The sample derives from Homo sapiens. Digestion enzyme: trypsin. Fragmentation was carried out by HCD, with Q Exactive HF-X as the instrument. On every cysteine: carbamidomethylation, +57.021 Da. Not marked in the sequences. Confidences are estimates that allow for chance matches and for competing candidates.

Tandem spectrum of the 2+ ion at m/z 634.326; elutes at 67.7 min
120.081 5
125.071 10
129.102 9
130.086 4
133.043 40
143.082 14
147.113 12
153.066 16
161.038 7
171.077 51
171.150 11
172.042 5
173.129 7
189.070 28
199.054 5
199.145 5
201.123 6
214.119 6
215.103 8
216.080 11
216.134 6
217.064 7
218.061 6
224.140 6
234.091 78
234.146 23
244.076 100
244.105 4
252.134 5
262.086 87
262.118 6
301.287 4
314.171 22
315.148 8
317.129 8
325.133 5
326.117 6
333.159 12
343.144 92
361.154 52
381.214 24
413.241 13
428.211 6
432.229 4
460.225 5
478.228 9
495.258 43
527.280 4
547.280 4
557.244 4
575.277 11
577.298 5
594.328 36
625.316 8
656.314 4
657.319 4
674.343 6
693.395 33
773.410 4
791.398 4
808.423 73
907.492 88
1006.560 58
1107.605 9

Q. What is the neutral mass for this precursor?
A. It is 1266.637 Da, since (m/z − 1.00728) × 2 gives that value.

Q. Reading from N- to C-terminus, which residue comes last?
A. Residue: lysine (K).

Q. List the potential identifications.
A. CLSVINLM(ox)SSK [confident]

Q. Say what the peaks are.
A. 129.102 y1-H2O, 130.086 y1-NH3, 133.043 a1, 147.113 y1, 216.134 y2-H2O, 234.146 y2, 333.159 a3, 343.144 b3-H2O, 361.154 b3, 432.229 a4, 460.225 b4, 625.316 parent-H2O++, 791.398 y7-NH3, 808.423 y7, 907.492 y8, 1107.605 y10

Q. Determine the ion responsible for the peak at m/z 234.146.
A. m/z 234.146 represents y2, namely the last 2 residues (SK), charge 1+.

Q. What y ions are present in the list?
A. y1, y2, y7, y8 and y10.